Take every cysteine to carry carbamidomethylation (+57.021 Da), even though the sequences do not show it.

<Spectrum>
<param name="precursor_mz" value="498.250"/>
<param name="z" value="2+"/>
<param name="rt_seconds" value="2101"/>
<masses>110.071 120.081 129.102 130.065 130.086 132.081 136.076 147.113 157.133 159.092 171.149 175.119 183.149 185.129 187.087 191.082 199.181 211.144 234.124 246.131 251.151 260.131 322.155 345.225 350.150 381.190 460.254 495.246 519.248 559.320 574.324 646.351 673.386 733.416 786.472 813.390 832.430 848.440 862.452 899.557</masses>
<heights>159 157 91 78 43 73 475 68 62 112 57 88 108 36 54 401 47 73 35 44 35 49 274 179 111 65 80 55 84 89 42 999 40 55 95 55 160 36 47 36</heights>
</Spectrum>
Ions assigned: y1 +R at 175.119, y3 +GL at 345.225, y4 +D at 460.254, y5 +V at 559.320, y6 +S at 646.351, y7 +W at 832.430, b2 +YW at 350.150, a2 at 322.155, imm(Y) at 136.076, imm(W) at 159.092
What it could be:
  YWSVDGLR	near certain, 99%
Molecular formula: C46H66N12O13
Monoisotopic mass: 994.4872 Da
Intensity explained: 53%
Observed mass: 994.485 Da
Order not fixed by the main ion series: G6-L7

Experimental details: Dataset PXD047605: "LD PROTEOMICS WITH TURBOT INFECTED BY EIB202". Species of origin: Scophthalmus maximus. The sample: material: liver lipid droplets; time: 48 hours post-injection; treatment: PBS injection (control). The peptides result from digestion with trypsin. Fragmentation was carried out by HCD, with Q Exactive HF as the instrument.